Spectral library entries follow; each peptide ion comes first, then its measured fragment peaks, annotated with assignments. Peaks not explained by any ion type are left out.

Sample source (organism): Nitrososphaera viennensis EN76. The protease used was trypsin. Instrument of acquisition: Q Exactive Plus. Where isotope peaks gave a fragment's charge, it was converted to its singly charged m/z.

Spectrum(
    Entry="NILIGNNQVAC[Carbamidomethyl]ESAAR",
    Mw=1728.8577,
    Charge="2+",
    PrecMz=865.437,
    data=[(175.119,6.46,"y1"),(200.140,76.81,"a2"),(228.134,93.26,"b2"),(341.218,95.07,"b3"),(404.223,5.91,"y4"),(764.338,32.10,"y7"),(863.405,6.93,"y8"),(1105.508,8.33,"y10"),(1276.577,100.00,"y12"),(1389.665,29.54,"y13")]
)
Match confidence: firm

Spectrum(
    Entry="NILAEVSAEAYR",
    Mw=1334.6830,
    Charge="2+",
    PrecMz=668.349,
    data=[(157.134,3.25,"int(LA-28)"),(158.092,1.53,"y1-17"),(175.119,7.78,"y1"),(185.128,6.81,"int(LA)"),(200.139,100.00,"a2"),(201.087,2.22,"int(AE)"),(227.176,1.55,"int(IL)"),(228.134,53.81,"b2"),(313.223,1.78,"a3"),(314.171,4.79,"int(LAE)"),(321.152,1.00,"y2-17"),(338.182,2.30,"y2"),(341.218,24.84,"b3"),(409.218,6.99,"y3"),(412.256,4.72,"b4"),(413.240,1.02,"int(LAEV)"),(538.259,4.00,"y4"),(541.297,2.37,"b5"),(609.297,6.13,"y5"),(696.330,26.12,"y6"),(795.398,21.07,"y7"),(906.422,2.17,"y8-18"),(924.440,26.64,"y8"),(995.480,55.22,"y9"),(1108.562,57.91,"y10")]
)
Match confidence: firm

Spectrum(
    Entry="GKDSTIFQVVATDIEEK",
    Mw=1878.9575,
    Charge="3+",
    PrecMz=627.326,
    data=[(143.118,8.59,"int(VA-28)"),(147.113,4.55,"y1"),(171.113,9.09,"int(VA)"),(171.150,2.61,"int(VV-28)"),(186.124,10.64,"b2"),(187.144,2.63,"int(TI-28)"),(199.145,2.67,"int(VV)"),(215.139,5.55,"int(TI)"),(233.165,42.46,"int(IF-28)"),(243.133,12.92,"int(IE)"),(258.145,12.66,"y2-18"),(261.160,30.71,"int(IF)"),(276.156,9.12,"y2"),(288.119,2.40,"int(ATD)"),(301.151,3.69,"b3"),(375.202,7.78,"b7(2+)"),(387.186,19.30,"y3-18"),(401.202,2.95,"int(ATDI)"),(405.197,16.52,"y3"),(417.200,2.76,"int(DSTI)"),(459.206,3.41,"int(TDIE)"),(500.269,3.27,"y4-18"),(518.283,16.38,"y4"),(566.292,2.82,"y10(2+)"),(584.306,11.19,"b6-18"),(602.315,39.60,"b6"),(633.311,13.10,"y5"),(734.356,42.75,"y6"),(749.386,10.29,"b7"),(805.392,100.00,"y7"),(859.436,7.37,"b8-18"),(860.425,5.72,"b8-17"),(877.443,34.64,"b8"),(904.460,71.00,"y8"),(976.509,18.54,"b9"),(1003.528,26.37,"y9")]
)
Match confidence: firm

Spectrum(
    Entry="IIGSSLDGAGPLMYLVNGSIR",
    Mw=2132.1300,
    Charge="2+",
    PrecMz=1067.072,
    data=[(175.119,7.88,"y1"),(199.181,20.98,"a2"),(227.176,12.79,"b2"),(229.118,1.29,"int(LD)"),(244.094,1.26,"int(DGA)"),(284.197,4.75,"b3"),(288.203,3.93,"y2"),(345.176,7.02,"int(IGSS)"),(353.218,1.70,"b4-18"),(371.231,2.37,"b4"),(430.266,4.72,"a5"),(432.254,8.61,"y4"),(440.251,7.72,"b5-18"),(458.261,7.70,"b5"),(546.300,27.66,"y5"),(645.370,16.30,"y6"),(758.460,17.87,"y7"),(796.423,2.70,"b9-18"),(814.429,1.42,"b9"),(853.443,1.85,"b10-18"),(921.516,28.27,"y8"),(1052.563,12.26,"y9"),(1262.693,54.98,"y11"),(1319.716,100.00,"y12"),(1390.754,13.61,"y13"),(1447.768,68.21,"y14"),(1562.799,55.37,"y15"),(1675.881,11.61,"y16"),(1762.917,12.16,"y17")]
)
Match confidence: firm